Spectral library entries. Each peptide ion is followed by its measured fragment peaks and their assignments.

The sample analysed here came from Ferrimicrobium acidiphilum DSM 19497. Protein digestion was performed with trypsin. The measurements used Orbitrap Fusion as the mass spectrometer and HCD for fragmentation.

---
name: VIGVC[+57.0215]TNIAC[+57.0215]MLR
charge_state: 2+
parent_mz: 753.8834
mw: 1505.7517
productMz: [129.259,136.076,139.339,141.389,147.856,162.275,173.404,175.119,185.165,213.160,260.908,266.095,270.181,271.188,281.114,339.383,341.256,354.774,369.247,555.159,569.768,579.276,650.313,704.351,730.426,763.392,877.440,940.002,978.490,989.543,990.032,1013.551,1138.519,1237.564,1294.605]
relInt: [4,6,4,3,9,4,8,5,27,11,5,5,26,5,5,4,17,5,7,5,9,12,32,10,6,7,18,11,34,7,8,6,100,6,74]
ion: [null,null,null,null,null,null,null,"y1","a2","b2",null,null,"b3",null,null,null,"a4",null,"b4",null,"y9²⁺","y4","y5","y12²⁺",null,"y6","y7",null,"y8",null,null,null,"y9",null,"y11"]
Reliability: confident

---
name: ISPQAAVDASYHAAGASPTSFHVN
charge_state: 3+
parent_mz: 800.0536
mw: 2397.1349
productMz: [173.128,173.393,201.122,226.118,297.157,368.191,520.745,556.262,591.780,655.817,656.305,689.330,699.333,727.673,733.347,762.358,794.059,794.383,808.872,866.390,885.420,888.425,893.428,915.926,920.929,921.419,951.443,979.001,986.961,1016.483,1017.499,1042.492,1050.995,1051.482,1087.516,1094.545,1099.518,1143.041,1158.554,1295.622]
relInt: [3,13,3,8,3,3,6,7,5,4,8,10,3,10,100,5,4,3,5,8,5,4,2,9,3,2,13,5,24,9,3,4,5,3,10,7,15,3,6,2]
ion: ["a2",null,"b2",null,"PQA internal","PQAA internal",null,null,null,null,null,null,null,null,"y22³⁺","y23³⁺","precursor-H2O³⁺","precursor-NH3³⁺","y16²⁺","y17²⁺",null,"y8",null,"y18²⁺",null,null,"y19²⁺",null,"y20²⁺","y10",null,"y21-NH3²⁺","y21²⁺",null,"y11",null,"y22²⁺","y23²⁺","y12","y13"]
Reliability: confident